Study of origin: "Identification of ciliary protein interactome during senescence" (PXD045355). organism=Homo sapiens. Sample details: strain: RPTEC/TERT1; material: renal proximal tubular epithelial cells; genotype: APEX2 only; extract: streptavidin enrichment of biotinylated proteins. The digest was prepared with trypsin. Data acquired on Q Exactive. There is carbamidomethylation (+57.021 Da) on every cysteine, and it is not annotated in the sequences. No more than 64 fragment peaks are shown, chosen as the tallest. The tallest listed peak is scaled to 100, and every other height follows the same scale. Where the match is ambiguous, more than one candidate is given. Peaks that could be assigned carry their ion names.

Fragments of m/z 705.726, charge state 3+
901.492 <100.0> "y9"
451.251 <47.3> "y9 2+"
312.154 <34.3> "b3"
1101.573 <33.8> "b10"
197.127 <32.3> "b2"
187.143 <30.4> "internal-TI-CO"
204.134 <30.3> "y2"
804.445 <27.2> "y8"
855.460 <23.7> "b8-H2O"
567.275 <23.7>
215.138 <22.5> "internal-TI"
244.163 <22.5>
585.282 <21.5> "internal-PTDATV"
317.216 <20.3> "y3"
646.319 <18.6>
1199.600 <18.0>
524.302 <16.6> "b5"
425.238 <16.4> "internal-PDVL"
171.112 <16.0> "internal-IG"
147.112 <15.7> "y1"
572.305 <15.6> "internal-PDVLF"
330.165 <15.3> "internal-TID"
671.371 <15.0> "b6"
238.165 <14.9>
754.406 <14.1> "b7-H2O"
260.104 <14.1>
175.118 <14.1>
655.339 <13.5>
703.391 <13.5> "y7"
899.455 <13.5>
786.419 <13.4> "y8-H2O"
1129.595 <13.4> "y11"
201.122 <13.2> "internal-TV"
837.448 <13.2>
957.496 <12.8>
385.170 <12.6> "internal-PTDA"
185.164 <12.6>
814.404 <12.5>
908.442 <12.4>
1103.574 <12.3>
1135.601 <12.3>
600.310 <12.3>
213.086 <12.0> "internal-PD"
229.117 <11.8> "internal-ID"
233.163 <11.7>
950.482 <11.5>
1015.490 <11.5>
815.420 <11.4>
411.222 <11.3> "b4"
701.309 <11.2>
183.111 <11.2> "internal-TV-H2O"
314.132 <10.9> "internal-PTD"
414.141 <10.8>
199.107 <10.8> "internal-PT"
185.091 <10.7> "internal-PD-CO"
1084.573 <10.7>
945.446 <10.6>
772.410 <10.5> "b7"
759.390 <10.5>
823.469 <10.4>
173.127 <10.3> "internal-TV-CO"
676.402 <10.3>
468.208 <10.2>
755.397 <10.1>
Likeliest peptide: VPDVLFTTIDLPTDATVIGK, very strong, 99%
PTMs: none
Bonds covered: 14 of 19
Species: Homo sapiens
Stretches of unproven order: V1-P2, T8-I9, D14-V17